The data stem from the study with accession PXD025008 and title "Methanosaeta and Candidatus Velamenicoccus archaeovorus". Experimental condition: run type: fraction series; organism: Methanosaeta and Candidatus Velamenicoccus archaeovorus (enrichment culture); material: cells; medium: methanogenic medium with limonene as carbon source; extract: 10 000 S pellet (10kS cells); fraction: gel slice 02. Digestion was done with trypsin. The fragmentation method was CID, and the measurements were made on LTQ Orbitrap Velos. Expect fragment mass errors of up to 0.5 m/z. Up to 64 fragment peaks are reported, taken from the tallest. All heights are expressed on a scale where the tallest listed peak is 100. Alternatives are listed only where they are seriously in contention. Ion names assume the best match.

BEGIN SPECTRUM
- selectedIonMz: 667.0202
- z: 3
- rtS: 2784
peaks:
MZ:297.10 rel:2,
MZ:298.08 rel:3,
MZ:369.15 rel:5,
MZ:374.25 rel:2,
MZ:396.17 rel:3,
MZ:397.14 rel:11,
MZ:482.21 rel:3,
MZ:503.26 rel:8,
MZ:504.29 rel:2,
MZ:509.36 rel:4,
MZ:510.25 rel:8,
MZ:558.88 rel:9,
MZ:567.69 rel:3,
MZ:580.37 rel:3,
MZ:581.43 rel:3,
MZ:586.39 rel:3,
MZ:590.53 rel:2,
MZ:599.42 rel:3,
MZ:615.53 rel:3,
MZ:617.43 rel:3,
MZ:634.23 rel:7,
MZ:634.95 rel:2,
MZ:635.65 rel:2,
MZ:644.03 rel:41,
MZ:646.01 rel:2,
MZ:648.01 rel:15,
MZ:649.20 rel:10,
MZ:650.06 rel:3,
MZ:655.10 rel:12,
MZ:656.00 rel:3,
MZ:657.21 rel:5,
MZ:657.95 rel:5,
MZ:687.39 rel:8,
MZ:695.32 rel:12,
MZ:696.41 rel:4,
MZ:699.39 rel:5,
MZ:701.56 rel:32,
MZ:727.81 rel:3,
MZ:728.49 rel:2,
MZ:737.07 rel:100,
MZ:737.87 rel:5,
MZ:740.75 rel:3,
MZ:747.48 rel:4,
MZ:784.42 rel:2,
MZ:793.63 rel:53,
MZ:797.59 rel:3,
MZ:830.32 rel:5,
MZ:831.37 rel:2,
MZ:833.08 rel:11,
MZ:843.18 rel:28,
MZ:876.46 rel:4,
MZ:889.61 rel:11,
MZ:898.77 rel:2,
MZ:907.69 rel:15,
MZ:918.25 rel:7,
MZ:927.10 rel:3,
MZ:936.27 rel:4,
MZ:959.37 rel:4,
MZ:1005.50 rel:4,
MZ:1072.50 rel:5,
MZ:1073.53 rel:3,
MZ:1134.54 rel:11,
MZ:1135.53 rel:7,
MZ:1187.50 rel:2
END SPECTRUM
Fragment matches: 687.39 (y(7)), 558.88 (y(11)^2), 615.53 (y(12)^2), 644.03 (y(13)^2), 701.56 (y(14)^2), 737.07 (y(15)^2), 793.63 (y(16)^2), 843.18 (y(17)^2), 907.69 (y(18)^2), 297.10 (b(3)-H2O), 298.08 (b(3)-NH3), 396.17 (b(4)-H2O), 397.14 (b(4)-NH3), 509.36 (b(5)-H2O), 510.25 (b(5)-NH3), 580.37 (b(6)-H2O), 695.32 (b(7)-H2O), 648.01 (b(13)-H2O^2), 833.08 (b(17)-H2O^2), 889.61 (b(18)-H2O^2)
Leading candidate: QGEVIADGIGTRDGELALGK
Probability: 99%
Theoretical neutral mass: 1998.0382 Da
Precursor error: +0.3 ppm
Matched intensity: 67%
Cleavages seen: 9 of 19
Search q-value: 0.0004
Precursor neutral mass: 1998.039 Da
Order not shown by the fragments: Q1-G2, G10-D13, G14-K20